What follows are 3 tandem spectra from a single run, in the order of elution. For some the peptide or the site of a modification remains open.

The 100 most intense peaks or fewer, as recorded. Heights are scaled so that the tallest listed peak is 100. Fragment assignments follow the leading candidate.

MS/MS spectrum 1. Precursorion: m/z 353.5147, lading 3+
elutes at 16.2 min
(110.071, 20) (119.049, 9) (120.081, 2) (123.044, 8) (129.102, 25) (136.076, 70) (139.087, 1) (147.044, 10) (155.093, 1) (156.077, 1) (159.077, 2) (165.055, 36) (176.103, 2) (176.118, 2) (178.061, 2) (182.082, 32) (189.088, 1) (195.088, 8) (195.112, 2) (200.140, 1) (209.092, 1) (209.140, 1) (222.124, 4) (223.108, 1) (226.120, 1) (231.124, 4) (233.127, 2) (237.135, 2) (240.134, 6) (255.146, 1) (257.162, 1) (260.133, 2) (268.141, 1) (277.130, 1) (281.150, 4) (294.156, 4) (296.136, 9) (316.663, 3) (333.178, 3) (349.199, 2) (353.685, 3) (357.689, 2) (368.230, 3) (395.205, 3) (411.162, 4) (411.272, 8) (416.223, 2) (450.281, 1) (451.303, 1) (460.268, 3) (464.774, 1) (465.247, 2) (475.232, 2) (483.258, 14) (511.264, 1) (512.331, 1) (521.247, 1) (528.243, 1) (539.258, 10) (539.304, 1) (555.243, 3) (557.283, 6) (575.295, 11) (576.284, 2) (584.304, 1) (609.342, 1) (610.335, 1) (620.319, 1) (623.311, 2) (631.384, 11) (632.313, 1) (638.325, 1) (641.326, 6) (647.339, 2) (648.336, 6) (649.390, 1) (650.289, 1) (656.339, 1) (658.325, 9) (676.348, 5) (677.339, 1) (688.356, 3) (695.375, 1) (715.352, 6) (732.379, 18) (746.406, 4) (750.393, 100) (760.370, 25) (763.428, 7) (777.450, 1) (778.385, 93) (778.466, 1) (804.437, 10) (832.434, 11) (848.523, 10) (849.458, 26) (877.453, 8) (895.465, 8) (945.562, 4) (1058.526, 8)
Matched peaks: 182.082 y1, 281.150 y2, 475.232 y4, 576.284 y5, 240.134 b2, 368.230 b3, 483.258 b4, 584.304 b5, 641.326 b6, 778.385 b7, 877.453 b8, 222.124 b2-H2O, 223.108 b2-NH3, 176.103 b3-NH3++, 465.247 b4-H2O, 233.127 b4-H2O++, 623.311 b6-H2O, 760.370 b7-H2O, 750.393 a7, 849.458 a8, 1058.526 precursor, 294.156 internal-GHV, 296.136 internal-TGH, 395.205 internal-TGHV, 411.162 internal-DTGH, 110.071 immonium H, 136.076 immonium Y
Top candidate: (pyro)-QKKDTGHVY - high
Chemical formula: C47H71N13O15 | Calculated mass: 1057.5193 Da | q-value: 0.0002 | From protein: Serine/threonine-protein kinase 38 (STK38, Q15208)

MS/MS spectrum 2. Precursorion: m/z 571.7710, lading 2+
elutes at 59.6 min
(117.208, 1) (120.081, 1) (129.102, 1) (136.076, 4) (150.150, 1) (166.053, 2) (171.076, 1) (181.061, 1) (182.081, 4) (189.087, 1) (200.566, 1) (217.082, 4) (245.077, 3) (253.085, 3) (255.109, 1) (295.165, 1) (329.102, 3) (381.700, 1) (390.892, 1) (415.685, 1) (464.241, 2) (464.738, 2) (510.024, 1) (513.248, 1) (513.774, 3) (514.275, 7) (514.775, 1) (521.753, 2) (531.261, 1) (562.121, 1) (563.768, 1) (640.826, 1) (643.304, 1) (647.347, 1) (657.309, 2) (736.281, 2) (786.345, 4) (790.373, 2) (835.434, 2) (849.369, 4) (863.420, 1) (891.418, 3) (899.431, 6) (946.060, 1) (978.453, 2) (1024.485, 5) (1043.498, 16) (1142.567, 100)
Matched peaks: no assignments
Top candidate: no confident match

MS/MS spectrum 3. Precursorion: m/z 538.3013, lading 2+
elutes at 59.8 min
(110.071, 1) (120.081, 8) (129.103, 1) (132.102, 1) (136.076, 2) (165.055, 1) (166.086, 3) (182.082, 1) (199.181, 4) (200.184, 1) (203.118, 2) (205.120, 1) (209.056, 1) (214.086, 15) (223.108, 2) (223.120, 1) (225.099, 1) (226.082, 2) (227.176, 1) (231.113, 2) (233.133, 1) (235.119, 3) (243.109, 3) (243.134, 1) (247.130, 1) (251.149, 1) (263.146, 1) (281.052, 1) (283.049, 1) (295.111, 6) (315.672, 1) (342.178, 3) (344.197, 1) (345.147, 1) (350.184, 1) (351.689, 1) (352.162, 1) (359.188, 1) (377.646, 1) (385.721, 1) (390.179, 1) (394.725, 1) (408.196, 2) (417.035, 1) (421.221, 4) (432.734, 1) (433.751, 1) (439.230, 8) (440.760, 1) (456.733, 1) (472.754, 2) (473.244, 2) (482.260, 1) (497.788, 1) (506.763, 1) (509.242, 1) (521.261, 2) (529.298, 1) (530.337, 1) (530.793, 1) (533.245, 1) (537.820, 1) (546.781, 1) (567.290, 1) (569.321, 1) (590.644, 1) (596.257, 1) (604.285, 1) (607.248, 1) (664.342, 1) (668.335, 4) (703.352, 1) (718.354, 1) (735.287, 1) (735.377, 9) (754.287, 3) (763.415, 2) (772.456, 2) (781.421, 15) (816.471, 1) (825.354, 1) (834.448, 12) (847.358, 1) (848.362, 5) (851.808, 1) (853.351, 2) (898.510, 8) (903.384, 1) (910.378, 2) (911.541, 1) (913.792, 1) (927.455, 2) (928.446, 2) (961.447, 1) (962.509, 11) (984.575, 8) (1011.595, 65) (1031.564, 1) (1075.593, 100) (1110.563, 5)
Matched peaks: no assignments
Top candidate: unknown
Seems to contain ions of: FM(ox)LTQPHSV, charge 2, m/z 538.27; its peaks: 205.120 y2, 295.111 b2, 342.178 y3, 408.196 b3, 439.230 y4, 509.242 b4, 567.290 y5, 668.335 y6, 781.421 y7

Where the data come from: The sample is from Homo sapiens. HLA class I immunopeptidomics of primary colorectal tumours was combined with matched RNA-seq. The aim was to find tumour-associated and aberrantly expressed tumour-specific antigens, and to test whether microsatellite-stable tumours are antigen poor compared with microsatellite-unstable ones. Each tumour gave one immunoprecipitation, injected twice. Sample conditions: material: primary tumor tissue (colon); clinical group: colorectal adenocarcinoma; extract: HLA class I peptides (W6/32 immunoprecipitation). These peptides were analyzed without prior protease digestion. The peptides were measured on Orbitrap Ascend.